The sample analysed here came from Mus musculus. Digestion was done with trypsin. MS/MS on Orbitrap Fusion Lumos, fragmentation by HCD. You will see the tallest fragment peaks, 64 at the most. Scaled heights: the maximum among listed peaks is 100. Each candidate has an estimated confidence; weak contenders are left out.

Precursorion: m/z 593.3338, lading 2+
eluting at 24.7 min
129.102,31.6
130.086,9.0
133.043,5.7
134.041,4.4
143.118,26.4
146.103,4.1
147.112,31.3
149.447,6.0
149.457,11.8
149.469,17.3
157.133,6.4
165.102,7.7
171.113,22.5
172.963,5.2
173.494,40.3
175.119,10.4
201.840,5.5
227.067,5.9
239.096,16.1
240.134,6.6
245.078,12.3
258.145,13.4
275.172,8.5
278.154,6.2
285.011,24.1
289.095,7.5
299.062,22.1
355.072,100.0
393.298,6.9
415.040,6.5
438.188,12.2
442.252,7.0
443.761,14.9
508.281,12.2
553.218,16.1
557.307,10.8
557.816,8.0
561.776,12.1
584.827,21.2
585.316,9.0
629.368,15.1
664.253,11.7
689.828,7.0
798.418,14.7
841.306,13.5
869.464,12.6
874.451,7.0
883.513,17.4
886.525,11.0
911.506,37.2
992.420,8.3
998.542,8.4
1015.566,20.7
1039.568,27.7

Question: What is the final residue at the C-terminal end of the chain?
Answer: K, lysine.

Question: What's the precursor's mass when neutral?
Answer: Take the m/z, subtract 1.00728, multiply what remains by 2, and you get 1184.653 Da.

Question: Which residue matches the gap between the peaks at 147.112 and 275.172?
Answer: The separation is 128.060, consistent with glutamine (Q) at residue mass 128.059.

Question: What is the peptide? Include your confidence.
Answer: AVETRPSGLQK
Probability: 0.99

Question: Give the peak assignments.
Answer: b9 (911.506) | y1-H2O (129.102) | y1 (147.112) | b10 (1039.568) | a2 (143.118) | b2 (171.113) | precursor-NH3++ (584.827) | y9 (1015.566) | y6 (629.368) | y8++ (443.761) | b8 (798.418) | y2-NH3 (258.145) | y9++ (508.281) | y8 (886.525) | b5 (557.307) | y1-NH3 (130.086) | y2 (275.172) | y9-NH3 (998.542) | y10++ (557.816)